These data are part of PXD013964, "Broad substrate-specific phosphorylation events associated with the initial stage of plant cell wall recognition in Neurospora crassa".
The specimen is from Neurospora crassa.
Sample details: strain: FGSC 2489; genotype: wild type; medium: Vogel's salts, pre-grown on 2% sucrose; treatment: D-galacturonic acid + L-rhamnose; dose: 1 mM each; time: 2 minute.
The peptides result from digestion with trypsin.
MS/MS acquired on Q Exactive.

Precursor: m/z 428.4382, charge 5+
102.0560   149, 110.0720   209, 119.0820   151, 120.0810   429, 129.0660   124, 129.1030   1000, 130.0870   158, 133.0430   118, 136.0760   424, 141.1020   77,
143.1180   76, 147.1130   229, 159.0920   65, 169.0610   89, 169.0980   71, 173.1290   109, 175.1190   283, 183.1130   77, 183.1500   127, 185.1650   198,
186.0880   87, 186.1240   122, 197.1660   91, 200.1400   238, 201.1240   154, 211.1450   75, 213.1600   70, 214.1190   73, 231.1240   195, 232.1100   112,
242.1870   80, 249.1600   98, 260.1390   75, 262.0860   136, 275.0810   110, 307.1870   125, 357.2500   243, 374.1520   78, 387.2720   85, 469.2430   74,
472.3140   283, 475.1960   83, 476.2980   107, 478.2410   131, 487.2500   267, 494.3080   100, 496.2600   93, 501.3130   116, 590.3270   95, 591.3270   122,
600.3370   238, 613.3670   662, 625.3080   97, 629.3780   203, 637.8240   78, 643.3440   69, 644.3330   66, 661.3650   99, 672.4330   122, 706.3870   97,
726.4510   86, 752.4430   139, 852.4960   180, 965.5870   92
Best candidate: KATGEIVTC[Carbamidomethyl]NVITEKHPLK (0.90)
Modifications: carbamidomethylation on C9
Elemental formula: C93H160N26O29S
Calculated mass: 2137.1565 Da
Cleavages seen: 8 of 18
Protein match: 60S ribosomal protein L20 (NCU08389, V5IQT8)
Protein's organism: Neurospora crassa
Labelled peaks:
* 147.1130 = y1 +K
* 357.2500 = y3 +PL
* 494.3080 = y4 +H
* 852.4960 = y7 +TEK
* 965.5870 = y8 +I
* 200.1400 = b2 +KA
* 487.2500 = b5 +TGE
* 600.3370 = b6 +I
* 129.1030 = y1-H2O
* 130.0870 = y1-NH3
* 242.1870 = y2-H2O
* 476.2980 = y4-H2O
* 183.1130 = b2-NH3
* 469.2430 = b5-H2O
* 374.1520 = int(C[Carbamidomethyl]NV)
* 475.1960 = int(VTC[Carbamidomethyl]N)
* 102.0560 = imm(E)
* 110.0720 = imm(H)
* 133.0430 = imm(C(cam))